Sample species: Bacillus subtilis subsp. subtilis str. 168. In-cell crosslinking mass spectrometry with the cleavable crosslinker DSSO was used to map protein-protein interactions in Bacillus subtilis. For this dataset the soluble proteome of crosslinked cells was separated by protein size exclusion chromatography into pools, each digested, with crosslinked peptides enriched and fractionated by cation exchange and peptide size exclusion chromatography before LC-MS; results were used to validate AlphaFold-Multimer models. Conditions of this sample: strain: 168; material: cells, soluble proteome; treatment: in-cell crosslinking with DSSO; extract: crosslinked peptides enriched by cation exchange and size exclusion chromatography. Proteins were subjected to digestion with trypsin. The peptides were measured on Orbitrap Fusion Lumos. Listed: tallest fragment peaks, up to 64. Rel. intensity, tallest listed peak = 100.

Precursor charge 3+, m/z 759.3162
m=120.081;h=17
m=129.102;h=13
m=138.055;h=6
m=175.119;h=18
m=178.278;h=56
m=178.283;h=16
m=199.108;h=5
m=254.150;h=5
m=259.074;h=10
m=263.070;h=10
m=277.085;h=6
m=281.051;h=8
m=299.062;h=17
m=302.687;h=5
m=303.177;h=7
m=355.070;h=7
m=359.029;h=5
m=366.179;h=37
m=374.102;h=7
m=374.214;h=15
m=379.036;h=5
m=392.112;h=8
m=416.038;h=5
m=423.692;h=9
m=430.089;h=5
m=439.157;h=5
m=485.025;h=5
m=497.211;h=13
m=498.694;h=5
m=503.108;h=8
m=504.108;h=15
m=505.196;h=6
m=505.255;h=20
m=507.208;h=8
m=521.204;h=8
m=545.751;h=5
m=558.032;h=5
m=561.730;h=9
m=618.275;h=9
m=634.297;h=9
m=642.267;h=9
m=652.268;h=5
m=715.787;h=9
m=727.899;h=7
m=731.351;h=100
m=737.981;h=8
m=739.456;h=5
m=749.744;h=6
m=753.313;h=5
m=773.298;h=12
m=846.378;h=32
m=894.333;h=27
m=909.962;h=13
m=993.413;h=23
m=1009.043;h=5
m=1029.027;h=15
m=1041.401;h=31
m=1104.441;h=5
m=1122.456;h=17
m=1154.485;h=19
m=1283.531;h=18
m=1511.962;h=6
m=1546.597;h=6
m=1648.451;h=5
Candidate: KMDENM(+15.99)EFLEM(+15.99)DPEMAQR
Confidence: weak
Runners-up: KM(+15.99)DENMEFLEM(+15.99)DPEMAQR [weak]
Positional isomers that this scan does not fully resolve.
Protein match: Vegetative protein 296 (sufC, P80866) | Position in protein: 125-142 | Neutral mass: 2274.927 Da
Annotated peaks, assuming the first: imm(F) = 120.081 | y1+ = 175.119 | int(M(+15.99)E-H2O) = 259.074 | int(M(+15.99)D) = 263.070 | int(M(+15.99)E) = 277.085 | y2+ = 303.177 | y6++ = 366.179 | int(EM(+15.99)D-H2O) = 374.102 | y3+ = 374.214 | int(EM(+15.99)D) = 392.112 | y7++ = 423.692 | b7-NH3++ = 439.157 | y8++ = 497.211 | int(LEM(+15.99)D) = 505.196 | y4+ = 505.255 | b8++ = 521.204 | y9++ = 561.730 | y10++ = 618.275 | y5+ = 634.297 | b10++ = 642.267 | b11++ = 715.787 | y6+ = 731.351 | p-CH4SO+++ = 737.981 | p-H2O+++ = 753.313 | b12++ = 773.298 | y7+ = 846.378 | b7+ = 894.333 | y8+ = 993.413 | b8+ = 1041.401 | y9-H2O+ = 1104.441 | y9+ = 1122.456 | b9+ = 1154.485 | b10+ = 1283.531